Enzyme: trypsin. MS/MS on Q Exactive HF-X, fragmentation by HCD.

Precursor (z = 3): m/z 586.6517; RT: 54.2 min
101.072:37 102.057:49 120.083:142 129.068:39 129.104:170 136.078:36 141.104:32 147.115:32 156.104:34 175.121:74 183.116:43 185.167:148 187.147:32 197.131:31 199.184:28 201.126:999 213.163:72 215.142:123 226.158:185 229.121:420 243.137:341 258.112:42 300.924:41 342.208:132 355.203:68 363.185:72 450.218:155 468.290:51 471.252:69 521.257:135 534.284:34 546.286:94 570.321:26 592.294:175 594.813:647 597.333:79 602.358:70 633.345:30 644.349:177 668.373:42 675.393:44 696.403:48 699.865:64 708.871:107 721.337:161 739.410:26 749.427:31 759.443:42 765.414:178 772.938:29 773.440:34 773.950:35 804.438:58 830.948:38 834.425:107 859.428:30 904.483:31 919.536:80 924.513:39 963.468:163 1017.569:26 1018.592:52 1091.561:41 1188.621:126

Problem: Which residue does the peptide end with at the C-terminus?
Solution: The residue is arginine (R).

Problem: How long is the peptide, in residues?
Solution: The peptide has 16 residues.

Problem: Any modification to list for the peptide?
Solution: Modifications to report: none.

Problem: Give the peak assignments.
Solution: a2 at 201.13; y11++ at 594.81; b2 at 229.12; int IE at 243.14; int PK at 226.16; y14++ at 765.41; y12++ at 644.35; y6 at 592.29; y9 at 963.47; y7 at 721.34; y4 at 450.22; y5 at 521.26; b3 at 342.21; y11 at 1188.62; int IE-CO at 215.14; y8 at 834.43; y13++ at 708.87; y10++ at 546.29; int PKEIE at 597.33; y1 at 175.12; y3 at 363.19; b4 at 471.25; int PKE at 355.20; y13-H2O++ at 699.87; int PKEI at 468.29; immonium E at 102.06; int PKEIEA at 668.37; y10 at 1091.56; b8 at 924.51; int VP at 197.13; b5 at 570.32

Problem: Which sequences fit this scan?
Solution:
  DIIEVPKEIEAASGMR - 99%

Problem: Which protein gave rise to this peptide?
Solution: Hydrolase (RAK27_00970, A0AAW9JNQ7, Carnobacterium maltaromaticum), residues 17 to 32.

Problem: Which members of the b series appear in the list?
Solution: b2, b3, b4, b5 and b8.